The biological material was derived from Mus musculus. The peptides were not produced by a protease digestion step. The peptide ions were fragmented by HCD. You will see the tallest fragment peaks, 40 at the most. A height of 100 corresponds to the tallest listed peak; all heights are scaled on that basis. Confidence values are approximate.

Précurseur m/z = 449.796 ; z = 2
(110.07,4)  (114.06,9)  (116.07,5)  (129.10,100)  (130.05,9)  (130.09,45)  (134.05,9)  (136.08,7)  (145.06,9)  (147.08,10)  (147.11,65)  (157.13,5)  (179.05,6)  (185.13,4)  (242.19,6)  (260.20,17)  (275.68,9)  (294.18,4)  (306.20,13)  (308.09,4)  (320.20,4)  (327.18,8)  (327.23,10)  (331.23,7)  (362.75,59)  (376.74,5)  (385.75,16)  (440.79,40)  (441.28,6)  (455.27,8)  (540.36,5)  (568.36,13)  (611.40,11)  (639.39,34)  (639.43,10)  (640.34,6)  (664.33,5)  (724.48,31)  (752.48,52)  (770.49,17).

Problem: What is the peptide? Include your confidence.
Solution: (ac)-AGRKLALK
Estimated confidence: 0.99

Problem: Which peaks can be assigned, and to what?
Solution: 147.11: y1 +K | 260.20: y2 +L | 331.23: y3 +A | 114.06: b1 +(ac)-A | 327.18: b3 +GR | 455.27: b4 +K | 568.36: b5 +L | 639.39: b6 +A | 320.20: b6++ | 752.48: b7 +L | 376.74: b7++ | 129.10: y1-H2O | 130.09: y1-NH3 | 242.19: y2-H2O | 275.68: b5-H2O++ | 540.36: a5 | 611.40: a6 | 724.48: a7 | 440.79: precursor-H2O++ | 441.28: precursor-NH3++ | 157.13: LA-CO internal | 185.13: LA internal